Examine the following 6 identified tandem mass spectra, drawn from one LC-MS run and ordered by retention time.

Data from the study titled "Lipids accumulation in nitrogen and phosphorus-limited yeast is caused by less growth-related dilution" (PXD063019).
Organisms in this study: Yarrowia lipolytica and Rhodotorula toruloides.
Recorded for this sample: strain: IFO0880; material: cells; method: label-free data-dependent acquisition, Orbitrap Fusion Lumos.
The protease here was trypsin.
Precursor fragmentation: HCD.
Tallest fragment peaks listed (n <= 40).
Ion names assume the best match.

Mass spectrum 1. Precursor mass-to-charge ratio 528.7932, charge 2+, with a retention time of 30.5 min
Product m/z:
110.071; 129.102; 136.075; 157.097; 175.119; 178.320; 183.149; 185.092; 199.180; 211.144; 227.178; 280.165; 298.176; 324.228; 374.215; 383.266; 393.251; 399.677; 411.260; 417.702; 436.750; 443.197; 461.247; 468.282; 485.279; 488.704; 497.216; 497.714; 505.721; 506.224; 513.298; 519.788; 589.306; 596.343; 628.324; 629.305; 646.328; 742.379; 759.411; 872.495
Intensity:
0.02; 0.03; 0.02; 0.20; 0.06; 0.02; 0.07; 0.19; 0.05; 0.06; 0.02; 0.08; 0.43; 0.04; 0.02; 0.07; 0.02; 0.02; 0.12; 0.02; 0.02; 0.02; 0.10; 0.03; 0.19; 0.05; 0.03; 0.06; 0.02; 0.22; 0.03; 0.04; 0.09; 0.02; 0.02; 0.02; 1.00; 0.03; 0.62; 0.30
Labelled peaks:
175.119,y1
374.215,y3
461.247,y4
589.306,y5
646.328,y6
759.411,y7
872.495,y8
436.750,y8++
485.279,y9++
185.092,b2
298.176,b3
411.260,b4
468.282,b5
596.343,b6
629.305,y6-NH3
742.379,y7-NH3
280.165,b3-H2O
393.251,b4-H2O
157.097,a2
383.266,a4
519.788,precursor-H2O++
183.149,PL-CO internal
199.180,LL-CO internal
211.144,PL internal
227.178,LL internal
324.228,PLL internal
Assignment: SPLLGQSAQR
Confidence: 0.99
Chemical formula: C44H77N15O15
Theoretical neutral mass: 1055.5724 Da
Matched intensity: 87%
Bond coverage: 8 of 9
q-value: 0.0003

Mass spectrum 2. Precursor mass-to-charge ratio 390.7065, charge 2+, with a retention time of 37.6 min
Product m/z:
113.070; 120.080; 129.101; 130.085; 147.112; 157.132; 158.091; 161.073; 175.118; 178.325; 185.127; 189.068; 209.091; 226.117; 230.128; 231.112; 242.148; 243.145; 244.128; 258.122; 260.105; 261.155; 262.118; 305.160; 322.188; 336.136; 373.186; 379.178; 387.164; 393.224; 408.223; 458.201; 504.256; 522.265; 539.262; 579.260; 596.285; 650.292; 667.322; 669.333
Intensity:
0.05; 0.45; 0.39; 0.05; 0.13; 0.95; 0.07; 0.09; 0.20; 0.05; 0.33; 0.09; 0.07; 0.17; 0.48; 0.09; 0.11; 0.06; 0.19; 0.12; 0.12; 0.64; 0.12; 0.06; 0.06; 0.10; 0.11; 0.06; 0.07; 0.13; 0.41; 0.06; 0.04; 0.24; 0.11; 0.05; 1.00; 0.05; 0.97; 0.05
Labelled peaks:
147.112,y1
261.155,y2
408.223,y3
539.262,y4
596.285,y5
667.322,y6
185.127,b2
242.148,b3
373.186,b4
129.101,y1-H2O
130.085,y1-NH3
243.145,y2-H2O
244.128,y2-NH3
579.260,y5-NH3
650.292,y6-NH3
157.132,a2
161.073,GM-CO internal
189.068,GM internal
260.105,AGM internal
262.118,FN internal
336.136,GMF internal
120.080,imm. F
Assignment: LAGMFNK
Confidence: 0.99
Chemical formula: C35H57N9O9S
Theoretical neutral mass: 779.4000 Da
Matched intensity: 76%
Bond coverage: 6 of 6
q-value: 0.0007

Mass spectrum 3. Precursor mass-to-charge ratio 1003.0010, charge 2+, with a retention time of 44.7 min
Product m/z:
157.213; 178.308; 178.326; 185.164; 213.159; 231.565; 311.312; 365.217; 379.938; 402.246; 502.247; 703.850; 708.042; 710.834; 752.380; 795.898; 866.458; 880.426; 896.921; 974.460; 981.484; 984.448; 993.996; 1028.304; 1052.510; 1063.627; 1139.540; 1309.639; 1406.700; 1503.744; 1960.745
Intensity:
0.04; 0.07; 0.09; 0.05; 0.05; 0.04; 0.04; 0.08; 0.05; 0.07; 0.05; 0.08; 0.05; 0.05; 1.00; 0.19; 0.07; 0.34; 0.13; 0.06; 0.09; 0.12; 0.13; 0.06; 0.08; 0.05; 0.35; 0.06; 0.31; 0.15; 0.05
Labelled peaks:
402.246,y3
880.426,y7
981.484,y8
1052.510,y9
1139.540,y10
1309.639,y12
1406.700,y13
703.850,y13++
1503.744,y14
752.380,y14++
795.898,y15++
896.921,y17++
213.159,b2
502.247,b5
866.458,b9
185.164,a2
993.996,precursor-H2O++
365.217,PPGI internal
Assignment: LVSDSPPGISATPHEDNLR
Confidence: 0.99
Chemical formula: C85H137N25O31
Theoretical neutral mass: 2003.9912 Da
Matched intensity: 81%
Bond coverage: 10 of 18
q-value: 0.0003

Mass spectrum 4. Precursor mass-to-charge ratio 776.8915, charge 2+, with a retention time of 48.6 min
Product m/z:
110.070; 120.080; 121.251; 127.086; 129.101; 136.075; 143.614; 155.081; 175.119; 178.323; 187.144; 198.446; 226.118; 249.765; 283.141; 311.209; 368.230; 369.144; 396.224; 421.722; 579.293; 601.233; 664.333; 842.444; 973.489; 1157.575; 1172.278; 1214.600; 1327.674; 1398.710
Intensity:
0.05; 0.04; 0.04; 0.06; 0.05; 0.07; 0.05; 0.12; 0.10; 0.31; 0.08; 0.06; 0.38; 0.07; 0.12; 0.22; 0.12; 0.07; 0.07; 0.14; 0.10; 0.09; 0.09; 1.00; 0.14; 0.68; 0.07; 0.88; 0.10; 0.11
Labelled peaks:
175.119,y1
842.444,y8
421.722,y8++
973.489,y9
1157.575,y11
579.293,y11++
1214.600,y12
1327.674,y13
664.333,y13++
1398.710,y14
155.081,b2
226.118,b3
396.224,b5
127.086,a2
368.230,a5
Assignment: GPALGPSMPPSSAVER
Confidence: 0.90
Chemical formula: C66H109N19O22S
Theoretical neutral mass: 1551.7715 Da
Matched intensity: 75%
Bond coverage: 7 of 15
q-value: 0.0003
Taxon: Rhodotorula toruloides

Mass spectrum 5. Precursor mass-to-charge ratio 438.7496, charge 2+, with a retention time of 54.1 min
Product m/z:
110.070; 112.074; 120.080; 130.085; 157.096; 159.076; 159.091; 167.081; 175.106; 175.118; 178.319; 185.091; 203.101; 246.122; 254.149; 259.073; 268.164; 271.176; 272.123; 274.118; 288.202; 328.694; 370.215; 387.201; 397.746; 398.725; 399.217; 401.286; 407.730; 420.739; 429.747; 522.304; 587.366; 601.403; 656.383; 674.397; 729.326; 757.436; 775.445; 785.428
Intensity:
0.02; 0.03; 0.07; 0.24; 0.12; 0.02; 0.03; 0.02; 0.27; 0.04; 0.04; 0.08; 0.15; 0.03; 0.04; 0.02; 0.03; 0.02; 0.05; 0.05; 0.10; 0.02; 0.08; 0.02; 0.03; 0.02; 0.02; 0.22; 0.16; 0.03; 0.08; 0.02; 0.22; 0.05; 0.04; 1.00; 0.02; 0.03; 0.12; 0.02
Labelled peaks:
175.118,y1
288.202,y2
401.286,y3
587.366,y4
674.397,y5
775.445,y6
203.101,b2
271.176,y2-NH3
656.383,y5-H2O
328.694,y5-H2O++
757.436,y6-H2O
185.091,b2-H2O
272.123,b3-H2O
175.106,a2
429.747,precursor-H2O++
246.122,SW-CO internal
274.118,SW internal
387.201,SWL internal
159.091,imm. W
Assignment: TTSWLLR
Confidence: 0.99
Chemical formula: C40H65N11O11
Theoretical neutral mass: 875.4865 Da
Matched intensity: 70%
Bond coverage: 6 of 6
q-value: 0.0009

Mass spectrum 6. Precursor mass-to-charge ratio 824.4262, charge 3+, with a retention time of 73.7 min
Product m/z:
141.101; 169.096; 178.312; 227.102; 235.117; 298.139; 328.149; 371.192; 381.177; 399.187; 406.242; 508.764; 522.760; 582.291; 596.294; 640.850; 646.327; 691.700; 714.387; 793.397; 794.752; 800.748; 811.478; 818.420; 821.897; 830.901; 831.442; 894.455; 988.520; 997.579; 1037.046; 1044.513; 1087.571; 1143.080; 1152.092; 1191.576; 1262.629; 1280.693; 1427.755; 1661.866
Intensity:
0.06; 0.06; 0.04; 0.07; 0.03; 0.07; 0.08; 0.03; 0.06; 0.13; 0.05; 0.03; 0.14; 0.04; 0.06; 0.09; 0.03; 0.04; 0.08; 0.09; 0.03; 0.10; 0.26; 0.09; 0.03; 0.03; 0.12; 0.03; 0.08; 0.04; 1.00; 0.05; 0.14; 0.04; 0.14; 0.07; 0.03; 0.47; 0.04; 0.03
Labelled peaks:
811.478,y7
406.242,y7++
997.579,y9
1280.693,y12
640.850,y12++
1427.755,y13
714.387,y13++
1661.866,y15
831.442,y15++
988.520,y19++
1037.046,y20++
1087.571,y21++
1152.092,y22++
800.748,y23+++
169.096,b2
298.139,b3
399.187,b4
1044.513,b11
522.760,b11++
1191.576,b12
596.294,b12++
830.901,b17++
1143.080,y22-H2O++
381.177,b4-H2O
821.897,b17-H2O++
141.101,a2
371.192,a4
818.420,precursor-H2O+++
227.102,PE internal
235.117,PH internal
328.149,PET internal
Assignment: APETPGGSLPHFPGESVPNLIAQR
Confidence: 0.90
Chemical formula: C110H171N31O34
Theoretical neutral mass: 2470.2605 Da
Matched intensity: 92%
Bond coverage: 10 of 23
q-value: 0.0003